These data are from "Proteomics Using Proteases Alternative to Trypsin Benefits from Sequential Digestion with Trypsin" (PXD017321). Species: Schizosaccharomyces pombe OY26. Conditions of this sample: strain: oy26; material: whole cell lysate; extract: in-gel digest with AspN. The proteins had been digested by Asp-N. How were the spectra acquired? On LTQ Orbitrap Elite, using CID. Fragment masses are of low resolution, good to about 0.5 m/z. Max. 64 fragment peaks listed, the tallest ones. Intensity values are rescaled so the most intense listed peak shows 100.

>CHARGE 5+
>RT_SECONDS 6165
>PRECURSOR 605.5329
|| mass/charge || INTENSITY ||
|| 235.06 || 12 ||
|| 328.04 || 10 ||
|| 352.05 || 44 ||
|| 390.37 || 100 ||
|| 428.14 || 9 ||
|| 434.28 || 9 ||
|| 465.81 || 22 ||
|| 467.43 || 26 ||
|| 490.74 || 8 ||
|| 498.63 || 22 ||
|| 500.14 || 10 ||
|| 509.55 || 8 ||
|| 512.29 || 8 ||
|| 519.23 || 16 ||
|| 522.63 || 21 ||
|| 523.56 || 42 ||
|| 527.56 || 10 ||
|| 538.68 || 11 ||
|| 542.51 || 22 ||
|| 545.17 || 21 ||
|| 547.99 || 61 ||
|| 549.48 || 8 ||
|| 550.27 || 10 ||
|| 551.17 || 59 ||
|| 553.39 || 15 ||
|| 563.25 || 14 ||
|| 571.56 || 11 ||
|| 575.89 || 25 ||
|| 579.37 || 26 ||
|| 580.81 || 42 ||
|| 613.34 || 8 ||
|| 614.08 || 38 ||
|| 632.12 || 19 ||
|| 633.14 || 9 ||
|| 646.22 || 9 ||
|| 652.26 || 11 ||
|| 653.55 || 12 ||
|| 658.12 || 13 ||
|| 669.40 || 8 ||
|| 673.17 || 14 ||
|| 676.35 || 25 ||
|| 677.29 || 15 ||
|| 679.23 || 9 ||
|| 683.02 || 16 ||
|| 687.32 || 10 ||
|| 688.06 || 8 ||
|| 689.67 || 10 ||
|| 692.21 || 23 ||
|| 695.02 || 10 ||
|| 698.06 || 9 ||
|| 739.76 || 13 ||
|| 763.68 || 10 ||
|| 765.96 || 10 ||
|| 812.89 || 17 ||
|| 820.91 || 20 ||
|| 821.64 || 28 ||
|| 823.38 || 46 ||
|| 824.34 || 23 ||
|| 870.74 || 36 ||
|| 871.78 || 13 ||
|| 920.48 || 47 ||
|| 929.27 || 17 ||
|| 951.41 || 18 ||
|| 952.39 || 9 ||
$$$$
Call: DVREVARRADILVFVVPHQFIERVC[+57.0215]
How sure: secure, 99%
PTMs: carbamidomethylation on C25; Chemical formula: C135H219N41O36S; Calculated mass: 3022.6287 Da; Share of listed intensity explained: 33%; Bond coverage: 12 of 24; Source protein: Glycerol-3-phosphate dehydrogenase [NAD(+)] 1 (gpd1, P21696); Residues: 102-126; Residues whose order the peaks leave open: D1-E4, V5-A9, D10-L12, P17-H18, R23-C25
Assignments:
mz,ion
547.99,b_14^3+
920.48,b_16^2+
823.38,y_6
580.81,b_15^3+
614.08,b_16^3+
870.74,b_15^2+
676.35,y_5
824.34,y_6 isotope
820.91,b_14^2+
951.41,y_7
563.25,y_4
765.96,y_12^2+
527.56,b_9^2+
500.14,b_4
952.39,y_7 isotope
434.28,y_3
698.06,b_12^2+